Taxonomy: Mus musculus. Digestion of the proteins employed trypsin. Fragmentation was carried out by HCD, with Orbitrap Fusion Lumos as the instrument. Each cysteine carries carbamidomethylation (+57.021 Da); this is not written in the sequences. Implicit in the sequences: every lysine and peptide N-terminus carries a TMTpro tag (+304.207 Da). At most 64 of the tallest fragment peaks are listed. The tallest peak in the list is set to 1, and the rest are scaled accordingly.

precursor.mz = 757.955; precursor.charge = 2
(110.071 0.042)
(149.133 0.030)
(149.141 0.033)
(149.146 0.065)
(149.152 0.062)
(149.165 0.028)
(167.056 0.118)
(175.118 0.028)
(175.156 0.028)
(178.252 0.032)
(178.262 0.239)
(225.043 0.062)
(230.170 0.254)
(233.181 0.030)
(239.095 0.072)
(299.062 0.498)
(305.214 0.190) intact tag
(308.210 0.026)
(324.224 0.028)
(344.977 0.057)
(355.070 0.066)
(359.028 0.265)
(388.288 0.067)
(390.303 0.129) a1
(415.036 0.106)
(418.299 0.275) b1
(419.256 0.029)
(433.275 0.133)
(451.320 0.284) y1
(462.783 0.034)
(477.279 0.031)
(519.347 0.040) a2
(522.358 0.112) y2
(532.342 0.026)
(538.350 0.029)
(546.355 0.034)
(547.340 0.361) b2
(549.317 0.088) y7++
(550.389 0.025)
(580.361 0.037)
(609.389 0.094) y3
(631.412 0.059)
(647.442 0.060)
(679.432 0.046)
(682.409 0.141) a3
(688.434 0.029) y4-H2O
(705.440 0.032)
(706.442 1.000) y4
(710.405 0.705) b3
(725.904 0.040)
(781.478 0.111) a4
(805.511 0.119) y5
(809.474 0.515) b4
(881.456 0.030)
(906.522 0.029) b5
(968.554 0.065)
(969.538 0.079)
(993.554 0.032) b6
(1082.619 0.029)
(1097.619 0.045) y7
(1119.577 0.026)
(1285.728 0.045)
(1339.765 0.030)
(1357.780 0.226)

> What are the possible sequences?
LEYVPSAK
Posterior probability: 0.99

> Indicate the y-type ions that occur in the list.
y1, y2, y3, y4, y5 and y7.

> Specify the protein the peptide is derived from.
Major vault protein (Mvp, Q9EQK5), residues 363 to 370.